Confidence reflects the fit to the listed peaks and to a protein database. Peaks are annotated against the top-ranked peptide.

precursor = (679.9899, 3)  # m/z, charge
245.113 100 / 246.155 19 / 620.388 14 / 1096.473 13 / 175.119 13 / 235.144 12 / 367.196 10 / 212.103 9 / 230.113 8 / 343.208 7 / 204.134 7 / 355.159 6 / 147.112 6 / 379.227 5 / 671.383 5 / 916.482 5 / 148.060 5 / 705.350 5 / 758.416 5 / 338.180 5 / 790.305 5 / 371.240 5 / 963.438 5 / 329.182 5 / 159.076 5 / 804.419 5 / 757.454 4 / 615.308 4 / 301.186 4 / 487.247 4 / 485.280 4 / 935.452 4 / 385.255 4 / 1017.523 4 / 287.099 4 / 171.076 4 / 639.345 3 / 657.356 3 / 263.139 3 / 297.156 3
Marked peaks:
- 147.11: y1
- 204.13: y2
- 367.20: y3
- 790.31: y6
- 620.39: b6
- 757.45: b7
- 379.23: b7^2+
Call: RPPGVLHC(+58.01)TTKFC(+58.01)DYGK [good]
Chemical formula: C89H136N24O27S2
Calculated monoisotopic mass: 2036.9448 Da
Precursor error: +1.5 ppm
Intensity explained: 15%
Backbone bonds with an ion: 6 of 16
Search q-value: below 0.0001
Stretches of unproven order: R1-L6, C8-K11, F12-D14

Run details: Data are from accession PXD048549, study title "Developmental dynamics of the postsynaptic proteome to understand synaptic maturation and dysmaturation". The study's record names Callithrix jacchus and Mus musculus. Sample conditions: health: normal; time: adult; extract: postsynaptic density fraction. The digest was prepared with trypsin. Measured on Q Exactive HF-X (HCD).